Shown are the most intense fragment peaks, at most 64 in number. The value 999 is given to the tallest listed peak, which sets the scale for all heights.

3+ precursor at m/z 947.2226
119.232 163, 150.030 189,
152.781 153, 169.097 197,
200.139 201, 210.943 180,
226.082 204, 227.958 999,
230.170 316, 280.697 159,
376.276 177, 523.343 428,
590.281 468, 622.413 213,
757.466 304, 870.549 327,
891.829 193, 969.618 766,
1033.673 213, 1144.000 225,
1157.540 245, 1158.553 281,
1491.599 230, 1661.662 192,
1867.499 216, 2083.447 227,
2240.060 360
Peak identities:
| m/z | ion |
|---|---|
| 230.170 | intact tag |
| 376.276 | y1 |
| 523.343 | y2 |
| 622.413 | y3 |
| 757.466 | b5 |
| 870.549 | b6 |
| 969.618 | b7 |
Possible peptides: {"(tmt)-IELATLVPSEPAADAVGAIAVVFK(tmt)": "90%"}
Elemental formula: C126[13C]8H221N27[15N]2O37
Mass error: -1.8 ppm
Intensity explained: 32%
Cleavages seen: 6 of 23
Neutral mass: 2838.646 Da

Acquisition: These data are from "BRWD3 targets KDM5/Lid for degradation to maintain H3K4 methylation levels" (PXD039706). The sample under study is from Drosophila melanogaster. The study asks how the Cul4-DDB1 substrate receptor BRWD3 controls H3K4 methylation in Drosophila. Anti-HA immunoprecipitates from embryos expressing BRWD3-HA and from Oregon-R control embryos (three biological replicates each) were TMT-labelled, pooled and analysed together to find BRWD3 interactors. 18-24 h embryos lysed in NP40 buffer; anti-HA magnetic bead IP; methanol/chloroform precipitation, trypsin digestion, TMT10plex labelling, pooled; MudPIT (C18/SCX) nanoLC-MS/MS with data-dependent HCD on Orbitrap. Enzyme: trypsin. Peptides were fragmented with HCD and the spectra were recorded on Orbitrap Fusion.